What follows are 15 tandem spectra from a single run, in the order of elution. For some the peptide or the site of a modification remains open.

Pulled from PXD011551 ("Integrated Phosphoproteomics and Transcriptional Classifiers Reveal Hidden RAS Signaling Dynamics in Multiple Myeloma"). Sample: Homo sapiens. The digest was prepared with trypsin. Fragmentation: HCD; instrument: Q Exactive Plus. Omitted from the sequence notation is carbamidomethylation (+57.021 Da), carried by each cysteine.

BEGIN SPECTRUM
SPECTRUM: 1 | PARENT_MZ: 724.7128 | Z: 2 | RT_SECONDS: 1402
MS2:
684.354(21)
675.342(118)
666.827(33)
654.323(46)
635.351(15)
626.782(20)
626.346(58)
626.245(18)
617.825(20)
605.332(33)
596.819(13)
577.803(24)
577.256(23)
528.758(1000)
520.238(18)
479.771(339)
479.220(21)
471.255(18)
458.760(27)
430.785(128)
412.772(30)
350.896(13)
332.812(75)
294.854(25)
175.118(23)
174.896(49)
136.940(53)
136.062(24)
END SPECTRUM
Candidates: no reliable match

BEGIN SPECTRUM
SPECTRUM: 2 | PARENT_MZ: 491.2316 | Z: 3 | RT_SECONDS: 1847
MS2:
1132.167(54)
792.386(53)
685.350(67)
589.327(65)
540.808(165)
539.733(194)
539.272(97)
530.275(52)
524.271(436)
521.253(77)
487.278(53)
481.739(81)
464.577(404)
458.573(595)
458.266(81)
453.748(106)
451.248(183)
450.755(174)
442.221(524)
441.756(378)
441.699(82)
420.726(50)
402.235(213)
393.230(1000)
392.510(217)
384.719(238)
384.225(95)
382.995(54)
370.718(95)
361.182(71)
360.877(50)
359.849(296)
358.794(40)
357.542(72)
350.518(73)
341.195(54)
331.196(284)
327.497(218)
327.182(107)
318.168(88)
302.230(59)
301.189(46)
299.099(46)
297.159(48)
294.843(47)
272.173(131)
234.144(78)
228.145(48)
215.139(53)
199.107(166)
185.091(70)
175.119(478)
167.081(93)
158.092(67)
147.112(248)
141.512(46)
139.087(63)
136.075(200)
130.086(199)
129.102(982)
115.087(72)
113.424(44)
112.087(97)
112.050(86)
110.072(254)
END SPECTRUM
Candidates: unidentified

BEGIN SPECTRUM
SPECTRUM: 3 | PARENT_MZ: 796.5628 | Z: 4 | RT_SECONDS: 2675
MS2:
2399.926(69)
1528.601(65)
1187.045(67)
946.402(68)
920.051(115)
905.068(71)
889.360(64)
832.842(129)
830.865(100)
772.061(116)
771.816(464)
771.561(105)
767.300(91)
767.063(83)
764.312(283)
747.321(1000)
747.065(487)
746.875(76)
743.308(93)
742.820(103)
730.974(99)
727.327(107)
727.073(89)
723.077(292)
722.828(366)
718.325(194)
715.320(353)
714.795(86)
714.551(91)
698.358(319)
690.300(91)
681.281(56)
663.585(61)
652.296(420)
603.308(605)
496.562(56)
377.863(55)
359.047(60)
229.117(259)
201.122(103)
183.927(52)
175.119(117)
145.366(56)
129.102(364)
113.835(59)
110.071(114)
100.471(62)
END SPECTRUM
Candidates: not identified

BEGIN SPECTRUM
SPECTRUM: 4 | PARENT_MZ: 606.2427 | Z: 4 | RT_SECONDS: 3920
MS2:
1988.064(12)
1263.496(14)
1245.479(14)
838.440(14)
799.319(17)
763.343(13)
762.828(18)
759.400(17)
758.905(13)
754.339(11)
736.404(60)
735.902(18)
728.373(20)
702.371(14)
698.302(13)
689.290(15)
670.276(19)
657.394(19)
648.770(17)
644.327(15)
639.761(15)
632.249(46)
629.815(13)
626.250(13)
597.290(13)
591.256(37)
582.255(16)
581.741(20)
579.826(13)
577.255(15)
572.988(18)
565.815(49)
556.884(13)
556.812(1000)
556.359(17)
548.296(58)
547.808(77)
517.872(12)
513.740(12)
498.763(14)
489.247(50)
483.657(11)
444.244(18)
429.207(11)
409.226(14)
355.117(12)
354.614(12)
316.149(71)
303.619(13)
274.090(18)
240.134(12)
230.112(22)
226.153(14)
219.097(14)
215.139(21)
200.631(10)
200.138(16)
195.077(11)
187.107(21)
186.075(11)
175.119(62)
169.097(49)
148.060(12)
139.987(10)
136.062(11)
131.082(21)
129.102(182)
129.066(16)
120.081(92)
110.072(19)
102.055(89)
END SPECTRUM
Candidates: none found

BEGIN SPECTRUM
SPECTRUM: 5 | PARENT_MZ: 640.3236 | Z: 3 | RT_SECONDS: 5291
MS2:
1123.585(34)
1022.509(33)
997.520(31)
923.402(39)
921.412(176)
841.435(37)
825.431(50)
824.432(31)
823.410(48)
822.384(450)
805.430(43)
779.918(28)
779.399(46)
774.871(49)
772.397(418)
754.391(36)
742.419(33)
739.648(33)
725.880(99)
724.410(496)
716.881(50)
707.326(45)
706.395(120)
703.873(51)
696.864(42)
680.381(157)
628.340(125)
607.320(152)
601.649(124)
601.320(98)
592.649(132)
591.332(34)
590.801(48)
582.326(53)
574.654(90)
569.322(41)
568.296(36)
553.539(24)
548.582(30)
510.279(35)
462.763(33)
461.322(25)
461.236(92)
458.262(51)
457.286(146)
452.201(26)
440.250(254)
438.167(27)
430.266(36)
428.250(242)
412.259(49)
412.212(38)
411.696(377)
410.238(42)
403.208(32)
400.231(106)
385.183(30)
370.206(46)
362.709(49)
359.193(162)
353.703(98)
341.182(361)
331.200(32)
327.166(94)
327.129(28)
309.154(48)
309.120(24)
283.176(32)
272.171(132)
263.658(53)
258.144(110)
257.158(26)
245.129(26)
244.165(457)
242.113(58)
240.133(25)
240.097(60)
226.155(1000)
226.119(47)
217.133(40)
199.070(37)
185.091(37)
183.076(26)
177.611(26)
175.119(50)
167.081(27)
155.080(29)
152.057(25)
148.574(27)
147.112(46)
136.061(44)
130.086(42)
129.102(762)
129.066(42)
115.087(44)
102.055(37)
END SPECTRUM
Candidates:
#1 SGPKPFS[+79.9663]APKPQTSPSPK via the M+1 peak [0.90]
Intensity explained: 35%
Backbone bonds with an ion: 9 of 17
Explained peaks:
ion	m/z
y2-H2O	226.155
y1-H2O	129.102
y2	244.165
y4	428.250
precursor-H3PO4^3	607.320
y5^2	258.144
y14-H3PO4^2	725.880
b3	242.113
y14^2	774.871
b4	370.206
y1	147.112
b14-H3PO4^2	696.864
y1-NH3	130.086
y4-H2O	410.238
y11^2	569.322
y8-H2O^2	412.212
y8	841.435
b8-H3PO4	754.391
y3	331.200

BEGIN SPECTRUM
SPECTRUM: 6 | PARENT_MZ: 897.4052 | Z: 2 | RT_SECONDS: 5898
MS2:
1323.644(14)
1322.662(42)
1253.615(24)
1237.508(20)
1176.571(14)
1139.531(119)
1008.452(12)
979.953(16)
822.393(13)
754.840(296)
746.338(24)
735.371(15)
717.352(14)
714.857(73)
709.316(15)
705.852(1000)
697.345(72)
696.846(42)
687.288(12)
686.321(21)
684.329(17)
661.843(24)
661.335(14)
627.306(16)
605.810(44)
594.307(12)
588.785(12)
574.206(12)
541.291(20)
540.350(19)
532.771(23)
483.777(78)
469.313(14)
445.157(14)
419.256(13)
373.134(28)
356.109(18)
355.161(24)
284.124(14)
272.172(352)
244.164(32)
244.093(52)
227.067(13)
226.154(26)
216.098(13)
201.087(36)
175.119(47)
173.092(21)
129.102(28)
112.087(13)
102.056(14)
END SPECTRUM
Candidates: unidentified

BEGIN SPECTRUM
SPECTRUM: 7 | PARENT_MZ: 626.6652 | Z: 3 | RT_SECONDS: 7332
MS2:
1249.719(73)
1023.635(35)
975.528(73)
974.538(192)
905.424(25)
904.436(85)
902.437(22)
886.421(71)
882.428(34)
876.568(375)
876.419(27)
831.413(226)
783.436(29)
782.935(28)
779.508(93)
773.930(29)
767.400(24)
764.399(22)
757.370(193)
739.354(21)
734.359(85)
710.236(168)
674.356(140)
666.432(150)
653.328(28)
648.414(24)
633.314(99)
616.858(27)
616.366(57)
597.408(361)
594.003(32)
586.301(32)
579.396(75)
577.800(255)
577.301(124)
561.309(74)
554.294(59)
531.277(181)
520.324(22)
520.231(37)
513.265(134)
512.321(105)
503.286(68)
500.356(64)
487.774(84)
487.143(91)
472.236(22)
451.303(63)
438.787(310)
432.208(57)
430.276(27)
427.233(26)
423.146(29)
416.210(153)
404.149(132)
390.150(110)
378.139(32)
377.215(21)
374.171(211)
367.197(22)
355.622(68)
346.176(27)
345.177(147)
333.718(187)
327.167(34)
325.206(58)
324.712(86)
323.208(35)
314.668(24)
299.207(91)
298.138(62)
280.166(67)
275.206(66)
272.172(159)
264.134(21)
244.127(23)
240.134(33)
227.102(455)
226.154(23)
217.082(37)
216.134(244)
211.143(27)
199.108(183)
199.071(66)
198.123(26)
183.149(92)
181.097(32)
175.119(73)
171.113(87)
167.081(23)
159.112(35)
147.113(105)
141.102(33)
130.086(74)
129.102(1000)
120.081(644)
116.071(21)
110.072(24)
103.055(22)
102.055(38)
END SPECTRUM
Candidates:
#1 TPVLPERAKEENGGQPR [0.45]
#2 something unlisted [0.55]
Explained peaks:
ion	m/z
y7	757.370
b2	199.108
y2	272.172
b12-NH3^2	674.356
a2	171.113
y13^2	734.359
b10^2	561.309
y1	175.119
b3-H2O	280.166
imm(E)	102.055
b2-H2O	181.097
y6^2	314.668
y7-H2O	739.354

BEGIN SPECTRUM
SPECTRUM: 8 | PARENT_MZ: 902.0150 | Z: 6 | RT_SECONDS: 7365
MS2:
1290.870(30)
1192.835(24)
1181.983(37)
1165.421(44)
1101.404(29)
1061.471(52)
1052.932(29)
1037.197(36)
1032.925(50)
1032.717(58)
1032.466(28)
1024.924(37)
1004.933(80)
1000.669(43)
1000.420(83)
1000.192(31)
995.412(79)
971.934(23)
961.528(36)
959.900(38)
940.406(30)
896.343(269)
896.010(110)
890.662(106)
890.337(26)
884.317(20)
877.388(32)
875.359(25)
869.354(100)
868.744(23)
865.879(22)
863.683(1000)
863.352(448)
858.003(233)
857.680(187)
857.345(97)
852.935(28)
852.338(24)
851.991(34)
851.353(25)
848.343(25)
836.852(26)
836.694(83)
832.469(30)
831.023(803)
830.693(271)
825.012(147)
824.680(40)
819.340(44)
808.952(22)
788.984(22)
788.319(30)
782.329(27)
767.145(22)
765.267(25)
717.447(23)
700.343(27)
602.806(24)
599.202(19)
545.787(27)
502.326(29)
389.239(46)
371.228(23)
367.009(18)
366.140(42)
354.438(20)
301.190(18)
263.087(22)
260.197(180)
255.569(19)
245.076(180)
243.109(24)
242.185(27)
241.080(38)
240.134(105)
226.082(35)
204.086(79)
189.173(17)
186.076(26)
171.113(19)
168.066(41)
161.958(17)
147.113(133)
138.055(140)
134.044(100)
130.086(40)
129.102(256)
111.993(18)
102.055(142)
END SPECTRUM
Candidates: none found

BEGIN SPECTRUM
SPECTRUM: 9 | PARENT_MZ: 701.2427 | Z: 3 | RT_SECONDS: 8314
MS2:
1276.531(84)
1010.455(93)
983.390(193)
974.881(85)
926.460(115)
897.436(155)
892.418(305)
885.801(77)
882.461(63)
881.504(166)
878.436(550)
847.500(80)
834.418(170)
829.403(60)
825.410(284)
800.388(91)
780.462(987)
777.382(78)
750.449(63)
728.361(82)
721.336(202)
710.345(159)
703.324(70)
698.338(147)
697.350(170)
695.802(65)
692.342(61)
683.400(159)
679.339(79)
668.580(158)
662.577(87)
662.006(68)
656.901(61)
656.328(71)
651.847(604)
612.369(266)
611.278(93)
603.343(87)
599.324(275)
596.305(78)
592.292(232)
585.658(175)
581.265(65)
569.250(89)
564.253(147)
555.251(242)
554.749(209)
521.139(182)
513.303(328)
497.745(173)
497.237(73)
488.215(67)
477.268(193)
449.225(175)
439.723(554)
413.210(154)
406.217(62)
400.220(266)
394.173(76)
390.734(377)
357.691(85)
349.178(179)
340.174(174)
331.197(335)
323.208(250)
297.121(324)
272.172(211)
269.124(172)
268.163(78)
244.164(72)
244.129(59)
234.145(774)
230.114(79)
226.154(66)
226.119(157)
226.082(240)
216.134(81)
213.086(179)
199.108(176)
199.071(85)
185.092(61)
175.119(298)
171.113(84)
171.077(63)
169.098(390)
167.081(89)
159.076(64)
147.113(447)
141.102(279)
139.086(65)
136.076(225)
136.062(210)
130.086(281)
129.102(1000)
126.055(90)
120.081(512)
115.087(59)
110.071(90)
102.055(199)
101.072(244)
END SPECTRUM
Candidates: none found

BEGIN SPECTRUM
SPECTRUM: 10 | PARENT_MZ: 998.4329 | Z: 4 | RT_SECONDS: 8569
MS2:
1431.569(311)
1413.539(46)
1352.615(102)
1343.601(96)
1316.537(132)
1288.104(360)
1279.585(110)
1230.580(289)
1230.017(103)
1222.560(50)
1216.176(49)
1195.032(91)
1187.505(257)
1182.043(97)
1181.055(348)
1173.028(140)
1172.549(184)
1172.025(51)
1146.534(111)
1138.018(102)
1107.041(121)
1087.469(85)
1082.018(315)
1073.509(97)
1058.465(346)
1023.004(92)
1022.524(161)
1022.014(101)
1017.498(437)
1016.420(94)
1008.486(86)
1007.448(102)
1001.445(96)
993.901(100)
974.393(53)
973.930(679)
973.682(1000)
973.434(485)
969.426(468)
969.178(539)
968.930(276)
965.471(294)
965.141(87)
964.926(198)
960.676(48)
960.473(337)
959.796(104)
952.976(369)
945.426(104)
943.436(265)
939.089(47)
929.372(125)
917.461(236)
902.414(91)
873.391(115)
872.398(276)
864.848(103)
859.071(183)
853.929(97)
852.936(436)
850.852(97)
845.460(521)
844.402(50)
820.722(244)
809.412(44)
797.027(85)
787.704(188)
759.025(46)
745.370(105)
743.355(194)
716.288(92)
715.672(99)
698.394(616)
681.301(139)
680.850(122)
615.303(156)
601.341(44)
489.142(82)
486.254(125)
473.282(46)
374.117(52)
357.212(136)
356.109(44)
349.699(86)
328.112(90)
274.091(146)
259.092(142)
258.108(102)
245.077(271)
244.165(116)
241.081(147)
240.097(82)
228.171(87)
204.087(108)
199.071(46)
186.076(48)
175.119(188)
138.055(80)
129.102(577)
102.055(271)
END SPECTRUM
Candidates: unidentified

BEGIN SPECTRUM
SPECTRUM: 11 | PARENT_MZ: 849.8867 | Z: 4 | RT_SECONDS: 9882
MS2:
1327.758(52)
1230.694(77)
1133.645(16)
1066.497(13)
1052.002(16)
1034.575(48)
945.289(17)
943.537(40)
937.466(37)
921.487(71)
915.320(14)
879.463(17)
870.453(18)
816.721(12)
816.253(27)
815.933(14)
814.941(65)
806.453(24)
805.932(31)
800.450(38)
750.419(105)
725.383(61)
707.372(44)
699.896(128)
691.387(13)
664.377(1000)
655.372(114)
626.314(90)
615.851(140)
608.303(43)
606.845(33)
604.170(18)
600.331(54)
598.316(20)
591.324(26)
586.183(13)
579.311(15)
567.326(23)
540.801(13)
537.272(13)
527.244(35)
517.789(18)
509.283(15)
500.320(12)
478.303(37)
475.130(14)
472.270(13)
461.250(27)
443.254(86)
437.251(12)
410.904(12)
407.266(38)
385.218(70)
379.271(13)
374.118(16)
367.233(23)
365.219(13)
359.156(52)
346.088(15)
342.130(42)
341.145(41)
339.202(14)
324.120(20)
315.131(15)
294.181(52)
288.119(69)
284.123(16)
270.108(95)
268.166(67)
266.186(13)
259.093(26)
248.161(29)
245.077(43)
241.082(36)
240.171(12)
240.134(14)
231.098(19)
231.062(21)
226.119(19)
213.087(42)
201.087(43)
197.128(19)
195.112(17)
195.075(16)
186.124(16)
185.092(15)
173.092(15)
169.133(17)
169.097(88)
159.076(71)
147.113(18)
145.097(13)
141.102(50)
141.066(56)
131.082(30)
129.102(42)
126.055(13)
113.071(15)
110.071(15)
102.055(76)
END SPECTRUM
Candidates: no peptide assigned

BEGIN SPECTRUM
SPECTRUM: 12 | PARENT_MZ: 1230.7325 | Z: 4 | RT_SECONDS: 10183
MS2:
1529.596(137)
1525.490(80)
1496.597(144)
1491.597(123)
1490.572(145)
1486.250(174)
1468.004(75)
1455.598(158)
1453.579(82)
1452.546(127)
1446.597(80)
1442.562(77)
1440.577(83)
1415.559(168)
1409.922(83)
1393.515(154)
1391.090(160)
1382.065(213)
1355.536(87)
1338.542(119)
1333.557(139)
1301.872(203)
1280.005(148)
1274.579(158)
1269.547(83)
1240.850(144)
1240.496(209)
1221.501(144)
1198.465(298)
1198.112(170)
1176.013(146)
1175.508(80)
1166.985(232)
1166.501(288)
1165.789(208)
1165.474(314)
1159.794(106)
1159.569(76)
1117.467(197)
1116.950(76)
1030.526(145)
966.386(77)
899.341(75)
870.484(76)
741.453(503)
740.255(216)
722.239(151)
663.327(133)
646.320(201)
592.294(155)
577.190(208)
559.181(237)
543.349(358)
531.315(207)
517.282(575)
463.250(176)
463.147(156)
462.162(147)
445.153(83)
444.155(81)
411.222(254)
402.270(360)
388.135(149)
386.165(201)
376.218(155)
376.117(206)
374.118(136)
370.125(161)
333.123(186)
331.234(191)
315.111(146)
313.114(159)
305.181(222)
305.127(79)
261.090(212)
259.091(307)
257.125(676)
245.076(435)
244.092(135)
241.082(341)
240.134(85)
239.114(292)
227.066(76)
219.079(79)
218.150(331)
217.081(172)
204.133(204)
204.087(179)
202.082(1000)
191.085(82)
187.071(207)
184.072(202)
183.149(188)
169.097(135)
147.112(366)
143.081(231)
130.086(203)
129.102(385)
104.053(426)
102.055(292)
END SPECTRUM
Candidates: unidentified

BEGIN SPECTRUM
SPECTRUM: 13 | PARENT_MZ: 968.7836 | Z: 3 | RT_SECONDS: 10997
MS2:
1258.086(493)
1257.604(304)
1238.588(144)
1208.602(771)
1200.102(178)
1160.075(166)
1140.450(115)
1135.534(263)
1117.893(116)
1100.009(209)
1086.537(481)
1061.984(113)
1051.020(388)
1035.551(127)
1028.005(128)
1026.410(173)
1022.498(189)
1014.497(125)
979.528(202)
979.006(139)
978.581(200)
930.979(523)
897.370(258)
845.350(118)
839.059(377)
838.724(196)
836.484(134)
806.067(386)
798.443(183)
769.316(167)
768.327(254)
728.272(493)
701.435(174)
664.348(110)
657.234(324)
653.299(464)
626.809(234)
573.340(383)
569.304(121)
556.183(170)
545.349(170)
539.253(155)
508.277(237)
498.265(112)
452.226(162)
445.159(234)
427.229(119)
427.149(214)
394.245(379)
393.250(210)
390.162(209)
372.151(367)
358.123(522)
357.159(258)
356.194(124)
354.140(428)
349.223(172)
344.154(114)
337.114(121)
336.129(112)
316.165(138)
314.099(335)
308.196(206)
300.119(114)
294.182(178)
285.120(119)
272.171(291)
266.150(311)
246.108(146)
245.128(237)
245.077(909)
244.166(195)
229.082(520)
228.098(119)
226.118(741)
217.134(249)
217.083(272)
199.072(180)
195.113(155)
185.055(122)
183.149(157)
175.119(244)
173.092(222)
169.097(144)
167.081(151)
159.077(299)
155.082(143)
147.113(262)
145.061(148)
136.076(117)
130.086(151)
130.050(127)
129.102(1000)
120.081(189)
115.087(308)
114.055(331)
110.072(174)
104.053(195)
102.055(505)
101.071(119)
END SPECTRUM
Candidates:
#1 TGSGSPFAGNS[+79.9663]PAREGEQDAASLKDVFK via the M+1 peak [0.90]
Intensity explained: 32%
Backbone bonds with an ion: 12 of 27
Explained peaks:
ion	m/z
y1-H2O	129.102
y23-H3PO4^2	1208.602
y17^2	930.979
imm(E)	102.055
y21-H3PO4^2	1086.537
y20-H3PO4^2	1051.020
b5-H2O	372.151
b2	159.077
y21^2	1135.534
y1	147.113
b18-NH3^2	897.370
b16-H2O^2	768.327
y4	508.277
y3	393.250
b5	390.162
y20^2	1100.009
imm(F)	120.081
y19-H3PO4^2	1022.498
y2	294.182
y22-H3PO4^2	1160.075
y1-NH3	130.086
b3	246.108
int(PFA)	316.165
y7	836.484
b4-H2O	285.120
imm(Q)	101.071
b3-H2O	228.098
b12	1140.450

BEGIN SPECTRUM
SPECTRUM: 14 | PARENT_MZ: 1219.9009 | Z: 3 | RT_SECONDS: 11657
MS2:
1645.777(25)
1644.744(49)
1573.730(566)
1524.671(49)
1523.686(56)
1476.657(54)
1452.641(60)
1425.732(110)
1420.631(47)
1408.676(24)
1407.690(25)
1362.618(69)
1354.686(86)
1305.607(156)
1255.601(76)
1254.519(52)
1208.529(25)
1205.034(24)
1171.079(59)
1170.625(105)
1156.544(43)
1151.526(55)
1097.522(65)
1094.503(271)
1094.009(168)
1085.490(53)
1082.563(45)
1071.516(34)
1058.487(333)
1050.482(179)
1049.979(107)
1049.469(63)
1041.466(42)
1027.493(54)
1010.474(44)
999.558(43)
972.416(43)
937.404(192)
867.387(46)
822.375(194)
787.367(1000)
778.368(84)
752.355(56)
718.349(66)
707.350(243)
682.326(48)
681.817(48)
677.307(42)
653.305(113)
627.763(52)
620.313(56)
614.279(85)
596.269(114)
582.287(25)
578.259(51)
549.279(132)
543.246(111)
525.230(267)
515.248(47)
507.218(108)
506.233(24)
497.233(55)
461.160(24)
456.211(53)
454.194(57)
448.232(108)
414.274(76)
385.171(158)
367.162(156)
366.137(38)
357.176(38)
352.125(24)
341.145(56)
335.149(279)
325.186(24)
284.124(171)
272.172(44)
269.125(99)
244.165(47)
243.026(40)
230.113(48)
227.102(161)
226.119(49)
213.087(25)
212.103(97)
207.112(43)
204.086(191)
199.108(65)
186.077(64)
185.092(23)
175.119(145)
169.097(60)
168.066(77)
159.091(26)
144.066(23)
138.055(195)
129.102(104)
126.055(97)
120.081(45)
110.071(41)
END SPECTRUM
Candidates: no peptide assigned

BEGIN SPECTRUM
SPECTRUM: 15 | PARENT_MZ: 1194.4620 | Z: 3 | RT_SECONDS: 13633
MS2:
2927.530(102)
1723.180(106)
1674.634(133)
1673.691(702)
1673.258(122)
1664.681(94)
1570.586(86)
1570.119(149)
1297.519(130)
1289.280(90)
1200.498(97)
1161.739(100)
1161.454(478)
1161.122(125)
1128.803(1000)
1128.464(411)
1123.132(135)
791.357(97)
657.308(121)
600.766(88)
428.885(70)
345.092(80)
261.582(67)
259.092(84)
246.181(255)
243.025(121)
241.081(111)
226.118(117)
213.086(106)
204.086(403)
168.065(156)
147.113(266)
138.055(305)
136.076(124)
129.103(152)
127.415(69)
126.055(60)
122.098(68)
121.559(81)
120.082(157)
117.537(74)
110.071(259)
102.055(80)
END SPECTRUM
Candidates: no confident match